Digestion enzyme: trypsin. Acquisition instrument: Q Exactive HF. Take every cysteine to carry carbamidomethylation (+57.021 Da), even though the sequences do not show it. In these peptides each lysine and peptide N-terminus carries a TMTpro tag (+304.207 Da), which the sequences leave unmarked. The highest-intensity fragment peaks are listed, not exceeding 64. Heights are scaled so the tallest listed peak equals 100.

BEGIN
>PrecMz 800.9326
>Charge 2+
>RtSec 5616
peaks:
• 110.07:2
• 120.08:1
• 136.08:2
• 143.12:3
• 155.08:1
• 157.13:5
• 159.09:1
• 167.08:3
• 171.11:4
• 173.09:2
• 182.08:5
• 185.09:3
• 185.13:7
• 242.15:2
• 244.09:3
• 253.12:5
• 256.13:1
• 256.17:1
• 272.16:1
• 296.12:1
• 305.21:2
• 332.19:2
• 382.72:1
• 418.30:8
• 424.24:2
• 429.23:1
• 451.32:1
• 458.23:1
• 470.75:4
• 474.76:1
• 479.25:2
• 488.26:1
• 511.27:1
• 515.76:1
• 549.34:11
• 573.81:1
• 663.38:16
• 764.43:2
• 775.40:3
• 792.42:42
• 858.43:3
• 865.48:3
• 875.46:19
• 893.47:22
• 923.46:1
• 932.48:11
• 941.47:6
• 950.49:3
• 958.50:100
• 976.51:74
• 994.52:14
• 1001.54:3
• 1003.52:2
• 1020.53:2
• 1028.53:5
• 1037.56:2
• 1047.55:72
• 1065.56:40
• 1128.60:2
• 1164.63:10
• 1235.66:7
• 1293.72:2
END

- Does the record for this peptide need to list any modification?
  No, there is none to report.

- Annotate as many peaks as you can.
  imm Y at 136.08 | int. AV-CO at 143.12 | int. TA-H2O at 155.08 | int. AL-CO at 157.13 | int. AV at 171.11 | int. TA at 173.09 | y1+ at 182.08 | int. AL at 185.13 | int. AVA at 242.15 | int. NE at 244.09 | y2+ at 253.12 | int. ALA at 256.17 | int. TAV at 272.16 | cleaved tag at 305.21 | b1+ at 418.30 | b2+ at 549.34 | b3+ at 663.38 | a4+ at 764.43 | b4-NH3+ at 775.40 | b4+ at 792.42 | a5+ at 865.48 | b5-H2O+ at 875.46 | b5+ at 893.47 | b6-H2O+ at 976.51 | b6+ at 994.52 | a7+ at 1037.56 | b7-H2O+ at 1047.55 | b7+ at 1065.56 | b8+ at 1164.63 | b9+ at 1235.66

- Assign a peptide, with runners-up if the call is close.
  1. LMNETTAVALAY | 0.99

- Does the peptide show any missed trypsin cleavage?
  No missed cleavages.

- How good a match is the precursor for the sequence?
  Calc. m/z 800.9324, error +0.2 ppm.

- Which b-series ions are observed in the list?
  b1, b2, b3, b4, b5, b6, b7, b8 and b9.

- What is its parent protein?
  Heat shock 70 kDa protein 4 (Hspa4, O88600), residues 170 to 181; it is shared, with other genes numbering 1.